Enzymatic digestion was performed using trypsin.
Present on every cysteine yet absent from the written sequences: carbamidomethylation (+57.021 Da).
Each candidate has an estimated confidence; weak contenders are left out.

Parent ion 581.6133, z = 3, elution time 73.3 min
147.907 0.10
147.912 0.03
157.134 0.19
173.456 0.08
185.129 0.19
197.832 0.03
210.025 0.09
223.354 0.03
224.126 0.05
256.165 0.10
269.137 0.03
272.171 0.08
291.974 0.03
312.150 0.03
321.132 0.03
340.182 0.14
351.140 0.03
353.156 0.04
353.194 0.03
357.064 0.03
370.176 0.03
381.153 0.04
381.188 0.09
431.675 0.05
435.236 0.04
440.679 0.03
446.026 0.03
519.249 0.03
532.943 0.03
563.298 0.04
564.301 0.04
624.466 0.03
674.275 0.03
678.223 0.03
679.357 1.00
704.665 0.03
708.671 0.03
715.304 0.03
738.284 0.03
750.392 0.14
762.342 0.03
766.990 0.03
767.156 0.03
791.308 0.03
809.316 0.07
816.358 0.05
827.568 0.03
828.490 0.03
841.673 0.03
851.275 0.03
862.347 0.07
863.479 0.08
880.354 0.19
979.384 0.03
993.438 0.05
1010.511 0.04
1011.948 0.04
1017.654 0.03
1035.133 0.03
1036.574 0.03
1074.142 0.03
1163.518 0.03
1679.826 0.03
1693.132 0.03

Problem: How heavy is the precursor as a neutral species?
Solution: 1741.818 Da, the result of (m/z minus 1.00728) times 3.

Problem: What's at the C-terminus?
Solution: It is arginine (R).

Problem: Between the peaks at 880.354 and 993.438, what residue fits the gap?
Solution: Gap 113.084: leucine or isoleucine (L/I), residue mass 113.084.

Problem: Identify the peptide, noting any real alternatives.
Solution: ALAAGDM[Oxidation]SM[Oxidation]LAPFYPR 0.99

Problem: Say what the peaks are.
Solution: 272.171: y2 +PR | 435.236: y3 +Y | 679.357: y5 +PF | 340.182: y5^2+ | 750.392: y6 +A | 863.479: y7 +L | 1010.511: y8 +M[Oxidation] | 185.129: b2 +AL | 256.165: b3 +A | 880.354: b9 | 993.438: b10 +L | 715.304: b8-H2O | 816.358: b9-CH4SO | 862.347: b9-H2O | 157.134: a2

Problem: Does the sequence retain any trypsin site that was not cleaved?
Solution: It has none.

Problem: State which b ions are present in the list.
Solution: b2, b3, b9 and b10.

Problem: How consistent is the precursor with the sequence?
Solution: Using the theoretical m/z of 581.6129, one obtains an error of +0.7 ppm.